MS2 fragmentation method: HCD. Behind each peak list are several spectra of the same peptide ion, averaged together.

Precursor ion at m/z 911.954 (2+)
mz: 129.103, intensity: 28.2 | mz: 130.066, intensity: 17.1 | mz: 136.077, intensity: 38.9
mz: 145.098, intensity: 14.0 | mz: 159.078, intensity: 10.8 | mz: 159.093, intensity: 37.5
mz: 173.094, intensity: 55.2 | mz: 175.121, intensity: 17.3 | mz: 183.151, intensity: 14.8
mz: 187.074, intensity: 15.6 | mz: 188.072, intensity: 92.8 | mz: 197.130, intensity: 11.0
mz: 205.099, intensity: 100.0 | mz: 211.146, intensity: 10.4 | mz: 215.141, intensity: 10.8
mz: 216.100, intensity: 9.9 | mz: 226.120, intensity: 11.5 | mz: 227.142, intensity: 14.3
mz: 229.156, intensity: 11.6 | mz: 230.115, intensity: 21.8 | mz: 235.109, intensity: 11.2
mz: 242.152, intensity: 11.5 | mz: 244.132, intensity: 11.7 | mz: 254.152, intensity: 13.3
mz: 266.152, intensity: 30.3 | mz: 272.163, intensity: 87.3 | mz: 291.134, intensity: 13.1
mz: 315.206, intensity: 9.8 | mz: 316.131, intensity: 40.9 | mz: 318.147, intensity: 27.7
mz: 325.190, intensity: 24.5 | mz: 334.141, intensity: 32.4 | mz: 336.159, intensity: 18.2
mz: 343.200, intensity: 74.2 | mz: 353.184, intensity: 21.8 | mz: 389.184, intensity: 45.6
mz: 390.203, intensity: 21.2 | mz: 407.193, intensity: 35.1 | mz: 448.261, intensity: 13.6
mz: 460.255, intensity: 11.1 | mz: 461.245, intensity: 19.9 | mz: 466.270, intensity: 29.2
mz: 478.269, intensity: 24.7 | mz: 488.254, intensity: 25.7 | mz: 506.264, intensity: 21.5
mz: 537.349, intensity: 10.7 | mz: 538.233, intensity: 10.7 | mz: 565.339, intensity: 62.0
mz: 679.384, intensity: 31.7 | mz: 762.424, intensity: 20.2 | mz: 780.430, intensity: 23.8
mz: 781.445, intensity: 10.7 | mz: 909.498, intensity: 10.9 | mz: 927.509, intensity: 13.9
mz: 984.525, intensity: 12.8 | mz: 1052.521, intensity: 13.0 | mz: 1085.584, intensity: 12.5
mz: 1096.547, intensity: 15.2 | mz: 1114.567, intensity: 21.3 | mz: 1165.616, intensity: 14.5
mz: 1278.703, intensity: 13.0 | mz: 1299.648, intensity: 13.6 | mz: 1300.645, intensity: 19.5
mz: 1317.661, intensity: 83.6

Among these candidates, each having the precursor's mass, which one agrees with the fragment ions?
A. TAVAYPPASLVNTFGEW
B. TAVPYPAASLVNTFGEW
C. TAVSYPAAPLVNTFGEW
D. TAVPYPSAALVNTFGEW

(A)
Matched b and y ion counts: 9 for A, 6 for B, 5 for C and 5 for D.

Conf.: 99%
Fragment matches:
imm. Y 136.077
a2 145.098
internal AS 159.078
imm. W 159.093
b2 173.094
internal GE 187.074
y1 205.099
internal NT 216.100
internal AY 235.109
internal AVA 242.152
b3-18 254.152
internal PPA 266.152
b3 272.163
a4 315.206
y2-18 316.131
b4-18 325.190
y2 334.141
b4 343.200
internal PPAS 353.184
internal PPASL 466.270
a5 478.269
b5-18 488.254
b5 506.264
y4 538.233
internal PPASLV 565.339
y9 1052.521
y12-18 1299.648
y12-17 1300.645
y12 1317.661